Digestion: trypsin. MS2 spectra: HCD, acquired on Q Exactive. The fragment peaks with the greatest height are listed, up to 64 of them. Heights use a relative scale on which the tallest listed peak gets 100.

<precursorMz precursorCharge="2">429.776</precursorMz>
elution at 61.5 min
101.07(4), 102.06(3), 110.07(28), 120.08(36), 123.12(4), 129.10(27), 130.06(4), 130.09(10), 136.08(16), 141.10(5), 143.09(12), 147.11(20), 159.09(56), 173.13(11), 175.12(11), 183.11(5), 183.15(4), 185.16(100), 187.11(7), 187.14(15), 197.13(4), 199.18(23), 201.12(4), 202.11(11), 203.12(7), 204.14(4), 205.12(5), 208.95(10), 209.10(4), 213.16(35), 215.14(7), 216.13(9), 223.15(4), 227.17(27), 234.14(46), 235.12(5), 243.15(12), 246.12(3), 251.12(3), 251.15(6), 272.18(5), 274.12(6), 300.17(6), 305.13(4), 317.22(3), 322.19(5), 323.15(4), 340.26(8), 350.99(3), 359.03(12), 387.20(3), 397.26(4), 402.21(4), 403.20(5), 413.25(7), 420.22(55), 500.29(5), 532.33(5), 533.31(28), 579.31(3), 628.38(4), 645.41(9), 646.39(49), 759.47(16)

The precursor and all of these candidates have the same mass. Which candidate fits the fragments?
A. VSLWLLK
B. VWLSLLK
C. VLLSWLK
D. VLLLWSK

Candidate D.

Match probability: 99%
Peak labels:
185.16  a2+
159.09  W immonium
420.22  y3+
646.39  y5+
234.14  y2+
213.16  b2+
533.31  y4+
227.17  int LL
129.10  y1-H2O+
199.18  int LL-CO
147.11  y1+
759.47  y6+
130.09  y1-NH3+
216.13  y2-H2O+
340.26  int LLL
413.25  int LLW
274.12  int WS
300.17  int LW
272.18  int LW-CO
500.29  int LLWS
403.20  y3-NH3+
402.21  y3-H2O+
628.38  y5-H2O+
387.20  int LWS
246.12  int WS-CO